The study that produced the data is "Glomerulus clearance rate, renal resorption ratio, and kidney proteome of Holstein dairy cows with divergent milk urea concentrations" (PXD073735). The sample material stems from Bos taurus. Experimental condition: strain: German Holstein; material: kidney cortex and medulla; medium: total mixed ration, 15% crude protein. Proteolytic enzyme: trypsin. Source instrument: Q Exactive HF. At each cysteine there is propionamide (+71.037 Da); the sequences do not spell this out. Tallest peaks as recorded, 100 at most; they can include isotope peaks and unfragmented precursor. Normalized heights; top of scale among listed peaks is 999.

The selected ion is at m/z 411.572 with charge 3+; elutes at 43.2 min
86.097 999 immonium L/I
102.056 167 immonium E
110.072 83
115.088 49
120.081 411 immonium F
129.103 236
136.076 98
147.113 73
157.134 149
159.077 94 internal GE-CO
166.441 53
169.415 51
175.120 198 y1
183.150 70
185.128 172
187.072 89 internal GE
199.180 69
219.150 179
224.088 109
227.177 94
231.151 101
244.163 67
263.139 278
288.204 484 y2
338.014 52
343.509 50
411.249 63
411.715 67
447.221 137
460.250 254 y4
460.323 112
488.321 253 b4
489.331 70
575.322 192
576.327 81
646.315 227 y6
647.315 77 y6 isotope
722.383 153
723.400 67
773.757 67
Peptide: KVLFVGEGDIR, 0.99
Mods: none
Monoisotopic mass: 1231.6925 Da
Matched intensity: 52%
Backbone bonds with an ion: 5 of 10
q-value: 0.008
Protein match: HCLS1-binding protein 3 (HS1BP3, A0A3Q1NI16)
Taxon: Bos taurus
Order taken from the database: K1-F4, G6-E7, G8-D9